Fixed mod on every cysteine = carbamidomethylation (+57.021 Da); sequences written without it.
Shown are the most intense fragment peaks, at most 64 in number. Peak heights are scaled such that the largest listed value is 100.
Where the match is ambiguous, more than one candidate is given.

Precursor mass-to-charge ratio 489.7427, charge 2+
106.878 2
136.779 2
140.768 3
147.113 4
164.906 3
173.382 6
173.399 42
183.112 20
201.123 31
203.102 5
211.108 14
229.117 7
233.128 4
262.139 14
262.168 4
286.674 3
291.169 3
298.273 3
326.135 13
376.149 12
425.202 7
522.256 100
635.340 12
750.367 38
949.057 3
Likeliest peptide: EVDLPYDK [99%]
Precursor error: +0.3 ppm
Intensity explained: 71%
Backbone bonds with an ion: 6 of 7
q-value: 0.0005
Residues the ladder does not order: E1-V2
Fragment annotation:
106.878 2 ?
136.779 2 ?
140.768 3 ?
147.113 4 y1+
164.906 3 ?
173.382 6 ?
173.399 42 ?
183.112 20 ?
201.123 31 a2+
203.102 5 ?
211.108 14 b2-H2O+
229.117 7 b2+
233.128 4 ?
262.139 14 y2+
262.168 4 ?
286.674 3 ?
291.169 3 ?
298.273 3 ?
326.135 13 b3-H2O+
376.149 12 int. PYD
425.202 7 y3+
522.256 100 y4+
635.340 12 y5+
750.367 38 y6+
949.057 3 ?

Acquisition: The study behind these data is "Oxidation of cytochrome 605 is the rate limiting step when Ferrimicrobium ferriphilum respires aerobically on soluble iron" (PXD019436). Organism(s): Ferrimicrobium acidiphilum DSM 19497. Proteolytic enzyme: trypsin. Fragmentation: HCD; instrument: Orbitrap Fusion.